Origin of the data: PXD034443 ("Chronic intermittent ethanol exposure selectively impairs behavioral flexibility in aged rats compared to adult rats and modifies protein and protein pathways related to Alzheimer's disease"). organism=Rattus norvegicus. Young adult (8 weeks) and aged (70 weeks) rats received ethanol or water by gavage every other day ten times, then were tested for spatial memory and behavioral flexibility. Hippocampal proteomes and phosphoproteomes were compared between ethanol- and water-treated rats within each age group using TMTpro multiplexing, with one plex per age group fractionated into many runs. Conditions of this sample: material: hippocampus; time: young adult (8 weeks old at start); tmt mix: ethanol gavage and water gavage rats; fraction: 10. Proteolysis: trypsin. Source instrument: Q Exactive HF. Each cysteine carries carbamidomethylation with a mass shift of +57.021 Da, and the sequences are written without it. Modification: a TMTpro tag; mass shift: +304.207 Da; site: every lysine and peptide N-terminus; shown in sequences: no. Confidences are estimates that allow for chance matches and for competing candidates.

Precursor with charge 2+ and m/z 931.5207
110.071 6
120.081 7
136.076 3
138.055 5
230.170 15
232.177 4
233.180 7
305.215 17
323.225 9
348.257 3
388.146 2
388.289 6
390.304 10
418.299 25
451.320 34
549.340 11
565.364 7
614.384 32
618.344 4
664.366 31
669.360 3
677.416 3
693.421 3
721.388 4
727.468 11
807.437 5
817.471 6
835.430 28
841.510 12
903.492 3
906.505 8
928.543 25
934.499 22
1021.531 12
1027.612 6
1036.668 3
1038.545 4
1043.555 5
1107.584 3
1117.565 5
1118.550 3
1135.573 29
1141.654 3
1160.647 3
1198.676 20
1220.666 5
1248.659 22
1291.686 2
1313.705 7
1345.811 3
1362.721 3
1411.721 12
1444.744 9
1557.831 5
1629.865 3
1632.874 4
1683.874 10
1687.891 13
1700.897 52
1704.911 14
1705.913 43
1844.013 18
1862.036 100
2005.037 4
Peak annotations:
- 1862.04: parent
- 451.32: y1
- 614.38: y2
- 664.37: b3
- 1135.57: b8
- 835.43: b5
- 418.30: b1
- 928.54: y5
- 1248.66: b9
- 934.50: b6
- 1198.68: y8
- 305.22: whole tag
- 1021.53: b7
- 841.51: y4
- 1411.72: b10
- 549.34: b2
- 727.47: y3
- 390.30: a1
- 1444.74: y10
- 906.51: a6
- 1313.71: y9
- 1027.61: y6
- 1117.57: b8-H2O
- 1220.67: a9
- 807.44: a5
- 721.39: b4
- 1107.58: a8
- 1141.65: y7
- 1118.55: b8-NH3
- 136.08: imm Y
Match: LMDGNVSNIYK
Certainty: high
Mods: only the fixed ones | Elemental formula: C70[13C]14H138N16[15N]4O24S | Calculated mass: 1861.0265 Da | Precursor mass error: +0.2 ppm | Explained intensity: 65% | From protein: Cytoplasmic FMR1-interacting protein (Cyfip2, A0A0G2JT63) | Location: 273-283 | Precursor neutral mass: 1861.027 Da | Specificity: one end was not made by the enzyme